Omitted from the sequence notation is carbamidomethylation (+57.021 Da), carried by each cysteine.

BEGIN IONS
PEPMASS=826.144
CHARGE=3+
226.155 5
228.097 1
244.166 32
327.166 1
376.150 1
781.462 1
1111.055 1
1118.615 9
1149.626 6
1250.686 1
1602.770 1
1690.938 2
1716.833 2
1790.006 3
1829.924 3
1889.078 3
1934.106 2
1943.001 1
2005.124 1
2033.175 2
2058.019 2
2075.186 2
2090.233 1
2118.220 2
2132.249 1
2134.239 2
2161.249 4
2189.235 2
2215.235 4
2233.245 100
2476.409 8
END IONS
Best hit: ASSVVVSGTPIRRPWGQILLDPK, 0.90
Calculated monoisotopic mass: 2475.3962 Da | Explained intensity: 80% | Cleavages seen: 6 of 22 | Observed mass: 2475.410 Da | Order not fixed by the main ion series: A1-V4, S7-L19, P22-K23
Labelled peaks:
- y2, 244.166
- y17, 1934.106
- y18, 2033.175
- y19, 2132.249
- b19, 2005.124
- b20, 2118.220
- b21, 2233.245
- y2-H2O, 226.155
- y10-NH3, 1149.626
- b3-H2O, 228.097
- b4-H2O, 327.166
- b21-H2O, 2215.235
- a20, 2090.233
- prec, 2476.409

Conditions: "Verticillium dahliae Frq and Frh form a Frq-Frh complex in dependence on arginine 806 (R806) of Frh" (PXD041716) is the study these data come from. Sample from Verticillium dahliae JR2. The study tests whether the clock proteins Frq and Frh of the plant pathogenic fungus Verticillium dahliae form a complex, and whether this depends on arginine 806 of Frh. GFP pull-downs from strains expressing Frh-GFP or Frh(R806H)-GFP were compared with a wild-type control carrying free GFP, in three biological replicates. Sample conditions: strain: JR2; material: mycelium; medium: simulated xylem medium; time: 2 days; extract: GFP pull-down eluate. enzyme=trypsin. Which instrument? Q Exactive HF. These are deconvoluted peaks, so an ion of higher charge, the precursor included, can appear at its 1+ m/z.